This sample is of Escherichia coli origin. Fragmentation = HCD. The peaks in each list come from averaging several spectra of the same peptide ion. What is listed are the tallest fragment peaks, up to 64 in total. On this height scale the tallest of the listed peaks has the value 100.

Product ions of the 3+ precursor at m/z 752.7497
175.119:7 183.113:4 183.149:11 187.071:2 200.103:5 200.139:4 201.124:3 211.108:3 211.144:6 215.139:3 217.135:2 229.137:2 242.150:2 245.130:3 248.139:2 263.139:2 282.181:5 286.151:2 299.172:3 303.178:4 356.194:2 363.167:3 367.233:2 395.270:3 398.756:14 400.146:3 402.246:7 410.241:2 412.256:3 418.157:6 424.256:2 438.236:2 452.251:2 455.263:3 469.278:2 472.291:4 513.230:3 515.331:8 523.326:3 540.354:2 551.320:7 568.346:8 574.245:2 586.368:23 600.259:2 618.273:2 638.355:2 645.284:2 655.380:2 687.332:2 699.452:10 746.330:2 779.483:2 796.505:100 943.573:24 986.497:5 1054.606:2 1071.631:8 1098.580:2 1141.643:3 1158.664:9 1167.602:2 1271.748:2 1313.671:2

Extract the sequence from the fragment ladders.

Converting the precursor at m/z 752.7497 (3+) to neutral mass gives 2255.227 Da.

The y series is read from the C-terminus and starts from water plus a proton (19.018):
y1 175.119: +156.101 = R
y2 303.178: +128.059 = Q
y3 402.246: +99.068 = V
y4 515.331: +113.085 = L/I
y5 586.368: +71.037 = A
y6 699.452: +113.084 = L/I
y7 796.505: +97.053 = P
y8 943.573: +147.068 = F
y9 1071.631: +128.058 = Q
y10 1158.664: +87.033 = S
y11 1271.748: +113.084 = L/I
Last y ion to whole peptide (MH+): 984.49 = unidentified residues

In the b series, reading runs from the N-terminus and begins at a proton (1.007):
b? 412.256: +411.249 = unidentified residues
b? 469.278: +57.022 = G
b? 568.346: +99.068 = V
b? 655.380: +87.034 = S
b? 1098.580: +443.200 = unidentified residues
b? 1313.671: +215.091 = perhaps N + T, or Q + S (order unknown)

Given the precursor mass, the b ion at 655.380 and the y ion at 1271.748 break bonds that are 330.11 apart: unidentified residues

From these steps alone: (411.249 Da)GVS(330.11 Da)LSQFPLALVQR. Leu and Ile weigh the same, so both are written L.

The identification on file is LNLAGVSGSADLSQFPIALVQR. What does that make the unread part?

LNLA weighs 411.248, for the gap of 411.249.
GSAD weighs 330.118, for the gap of 330.11.
The whole peptide comes to 2255.227 Da, against 2255.227 measured.

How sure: firm, 99%
Annotation: {"y7": 796.505, "y8": 943.573, "y5": 586.368, "y7++": 398.756, "internal PI-CO": 183.149, "y6": 699.452, "y10": 1158.664, "y4": 515.331, "b6": 568.346, "y9": 1071.631, "b6-NH3": 551.320, "y3": 402.246, "y1": 175.119, "internal PI": 211.144, "internal PIA": 282.181, "y2": 303.178, "y8++": 472.291, "a2": 200.139, "internal LS-H2O": 183.113, "internal LS": 201.124, "b4": 412.256, "internal SQF": 363.167, "y10-NH3": 1141.643, "internal PIAL": 395.270, "internal NLA": 299.172, "internal FP": 245.130, "b2-NH3": 211.108, "b12": 1098.580, "y7-NH3": 779.483, "b5-NH3": 452.251, "a6": 540.354, "internal FP-CO": 217.135, "y9-NH3": 1054.606, "b7-NH3": 638.355, "b14": 1313.671, "b7": 655.380, "internal NLAG": 356.194, "y11": 1271.748, "internal AD": 187.071, "b5": 469.278, "b13-H2O": 1167.602, "internal LAG": 242.150, "y2-NH3": 286.151}